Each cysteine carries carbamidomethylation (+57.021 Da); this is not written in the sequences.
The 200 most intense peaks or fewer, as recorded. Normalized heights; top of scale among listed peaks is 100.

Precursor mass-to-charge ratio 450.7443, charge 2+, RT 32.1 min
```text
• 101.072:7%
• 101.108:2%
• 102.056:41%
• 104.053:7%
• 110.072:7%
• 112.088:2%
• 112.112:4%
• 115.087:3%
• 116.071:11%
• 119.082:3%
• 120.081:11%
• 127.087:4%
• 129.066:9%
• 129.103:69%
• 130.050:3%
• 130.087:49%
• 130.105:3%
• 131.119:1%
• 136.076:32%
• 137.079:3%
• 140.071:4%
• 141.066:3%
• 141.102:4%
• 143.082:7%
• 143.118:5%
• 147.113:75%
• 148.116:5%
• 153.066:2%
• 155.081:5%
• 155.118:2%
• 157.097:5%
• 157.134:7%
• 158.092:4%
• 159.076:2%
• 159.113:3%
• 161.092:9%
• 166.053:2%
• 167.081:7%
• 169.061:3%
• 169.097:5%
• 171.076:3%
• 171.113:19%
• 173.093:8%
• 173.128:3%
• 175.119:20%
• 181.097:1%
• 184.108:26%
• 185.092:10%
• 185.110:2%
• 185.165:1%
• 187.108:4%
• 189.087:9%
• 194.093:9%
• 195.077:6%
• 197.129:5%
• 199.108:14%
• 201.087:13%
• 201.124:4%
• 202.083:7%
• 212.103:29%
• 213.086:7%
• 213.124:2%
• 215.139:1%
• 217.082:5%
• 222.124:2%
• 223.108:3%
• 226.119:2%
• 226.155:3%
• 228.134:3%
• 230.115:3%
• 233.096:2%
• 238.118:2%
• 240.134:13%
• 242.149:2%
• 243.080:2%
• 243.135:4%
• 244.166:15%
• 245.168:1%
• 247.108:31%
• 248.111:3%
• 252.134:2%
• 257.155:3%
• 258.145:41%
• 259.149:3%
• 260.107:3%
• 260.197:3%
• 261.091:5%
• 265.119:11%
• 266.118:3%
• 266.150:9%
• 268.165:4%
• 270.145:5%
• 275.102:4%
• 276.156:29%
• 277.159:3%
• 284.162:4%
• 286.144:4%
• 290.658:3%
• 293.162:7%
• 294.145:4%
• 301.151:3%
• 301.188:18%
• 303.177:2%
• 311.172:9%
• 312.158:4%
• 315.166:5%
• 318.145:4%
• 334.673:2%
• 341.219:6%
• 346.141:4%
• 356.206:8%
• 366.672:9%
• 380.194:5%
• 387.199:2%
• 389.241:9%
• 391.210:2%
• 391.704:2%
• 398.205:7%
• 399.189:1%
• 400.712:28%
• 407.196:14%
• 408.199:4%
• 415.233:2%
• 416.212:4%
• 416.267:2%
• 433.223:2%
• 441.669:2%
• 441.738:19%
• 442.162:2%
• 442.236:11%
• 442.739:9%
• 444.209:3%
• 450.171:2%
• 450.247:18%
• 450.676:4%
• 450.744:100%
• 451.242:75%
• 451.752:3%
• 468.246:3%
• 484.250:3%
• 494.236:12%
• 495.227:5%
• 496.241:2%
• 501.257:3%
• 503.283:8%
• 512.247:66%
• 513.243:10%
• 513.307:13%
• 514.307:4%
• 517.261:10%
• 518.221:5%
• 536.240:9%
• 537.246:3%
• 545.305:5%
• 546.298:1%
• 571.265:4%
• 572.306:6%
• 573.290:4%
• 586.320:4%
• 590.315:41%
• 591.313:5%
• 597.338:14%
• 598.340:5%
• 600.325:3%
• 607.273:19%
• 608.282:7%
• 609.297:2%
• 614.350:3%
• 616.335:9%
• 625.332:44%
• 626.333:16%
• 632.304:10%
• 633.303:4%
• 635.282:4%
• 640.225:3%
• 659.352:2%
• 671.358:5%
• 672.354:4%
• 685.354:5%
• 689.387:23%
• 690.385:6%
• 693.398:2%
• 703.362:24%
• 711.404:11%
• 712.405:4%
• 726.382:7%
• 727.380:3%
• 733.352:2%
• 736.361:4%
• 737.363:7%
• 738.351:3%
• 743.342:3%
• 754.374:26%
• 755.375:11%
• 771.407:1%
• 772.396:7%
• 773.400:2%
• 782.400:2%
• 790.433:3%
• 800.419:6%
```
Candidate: QT(-h2o)VSNLEK - 0.90
Molecular formula: C38H65N11O14
Precursor error: +3.1 ppm
Bonds covered: 6 of 7
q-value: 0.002
Organism: Gallus gallus
Observed mass: 899.474 Da
Identified fragments: a1 101.07 | Imm-K 101.11 | Imm-E 102.06 | y1-H2O 129.10 | y1-NH3 130.09 | y1-H2O M+1 130.11 | y1 147.11 | y1 M+1 148.12 | internal VS-CO 159.11 | internal VS-H2O 169.10 | a2 184.11 | a2 M+1 185.11 | internal VS 187.11 | b2-H2O 194.09 | b2-NH3 195.08 | internal SN 202.08 | b2 212.10 | internal LE-CO 215.14 | internal NL 228.13 | internal LE 243.14 | internal T(-h2o)VS-H2O 252.13 | y2-H2O 258.15 | y2-H2O M+1 259.15 | internal T(-h2o)VS 270.15 | y2 276.16 | y2 M+1 277.16 | b3-H2O 293.16 | b3-NH3 294.15 | internal VSN 301.15 | b3 311.17 | internal SNL 315.17 | b4-H2O 380.19 | y3 389.24 | b4 398.21 | prec-H2O++ 441.74 | prec-H2O++ M+1 442.24 | prec-H2O++ M+2 442.74 | internal SNLE 444.21 | prec++ 450.74 | prec++ M+1 451.24 | a5 484.25 | b5-H2O 494.24 | y4 503.28 | b5 512.25 | y5-H2O 572.31 | y5-NH3 573.29 | y5 590.32 | y5 M+1 591.31 | a6 597.34 | a6 M+1 598.34 | b6 625.33 | b6 M+1 626.33 | y6 689.39 | y6 M+1 690.39 | a7 726.38 | a7 M+1 727.38 | b7-H2O 736.36 | b7 754.37 | b7 M+1 755.38

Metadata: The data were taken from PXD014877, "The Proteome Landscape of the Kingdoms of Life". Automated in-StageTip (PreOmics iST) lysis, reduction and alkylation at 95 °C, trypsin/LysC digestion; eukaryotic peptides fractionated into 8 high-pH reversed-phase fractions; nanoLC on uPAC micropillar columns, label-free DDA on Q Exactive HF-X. Recorded for this sample: organism: Gallus gallus; fraction: high-pH fraction 7. Proteolytic enzyme: trypsin. Fragmentation method: HCD.